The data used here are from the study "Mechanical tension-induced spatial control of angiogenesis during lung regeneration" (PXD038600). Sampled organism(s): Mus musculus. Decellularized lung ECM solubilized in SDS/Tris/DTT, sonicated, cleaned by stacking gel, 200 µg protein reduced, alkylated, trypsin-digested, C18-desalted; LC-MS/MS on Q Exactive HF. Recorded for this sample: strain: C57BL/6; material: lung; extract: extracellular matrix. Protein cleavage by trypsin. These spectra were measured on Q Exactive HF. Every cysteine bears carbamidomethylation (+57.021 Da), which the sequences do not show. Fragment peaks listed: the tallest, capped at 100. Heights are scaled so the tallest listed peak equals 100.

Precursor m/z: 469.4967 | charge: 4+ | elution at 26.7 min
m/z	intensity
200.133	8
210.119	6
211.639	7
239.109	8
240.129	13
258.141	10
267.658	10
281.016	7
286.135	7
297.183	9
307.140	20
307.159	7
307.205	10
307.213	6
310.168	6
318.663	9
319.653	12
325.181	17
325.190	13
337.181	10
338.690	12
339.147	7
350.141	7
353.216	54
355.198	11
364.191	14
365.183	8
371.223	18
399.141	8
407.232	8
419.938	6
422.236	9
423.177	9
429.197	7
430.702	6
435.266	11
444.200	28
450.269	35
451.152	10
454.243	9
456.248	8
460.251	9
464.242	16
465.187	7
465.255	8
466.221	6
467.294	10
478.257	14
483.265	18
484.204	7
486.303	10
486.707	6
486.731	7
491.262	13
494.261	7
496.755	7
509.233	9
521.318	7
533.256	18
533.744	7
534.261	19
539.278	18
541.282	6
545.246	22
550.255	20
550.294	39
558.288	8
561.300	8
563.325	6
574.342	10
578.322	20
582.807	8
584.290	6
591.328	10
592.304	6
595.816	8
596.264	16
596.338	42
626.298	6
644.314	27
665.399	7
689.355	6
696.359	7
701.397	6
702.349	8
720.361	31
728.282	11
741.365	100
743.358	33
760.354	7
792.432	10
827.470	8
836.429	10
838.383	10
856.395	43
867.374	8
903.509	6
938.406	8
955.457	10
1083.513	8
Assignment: EKLPQPVQVDPVTHCK (very strong, 99%)
PTMs: only the fixed ones
Theoretical neutral mass: 1873.9720 Da
Error: -7.6 ppm
Cleavages seen: 11 of 15
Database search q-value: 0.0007
Species: Mus musculus
Neutral mass: 1873.958 Da
Residues the ladder does not order: E1-K2, P4-Q5, P6-V7, C15-K16
Ion assignments:
741.365 y6
353.216 b3-H2O
856.395 y7
596.338 b5
550.294 int PQPVQ
450.269 b4-H2O
444.200 y3
644.314 y5
545.246 y4
578.322 b5-H2O
307.140 y2
533.256 y9-H2O++
539.278 int PVQVD
371.223 b3
325.181 int QPV
240.129 b2-H2O
955.457 y8
258.141 b2
838.383 y7-H2O
467.294 int KLPQ
422.236 int PQPV
399.141 int THC
1083.513 y9
533.744 y9-NH3++
286.135 y7+++
626.298 y5-H2O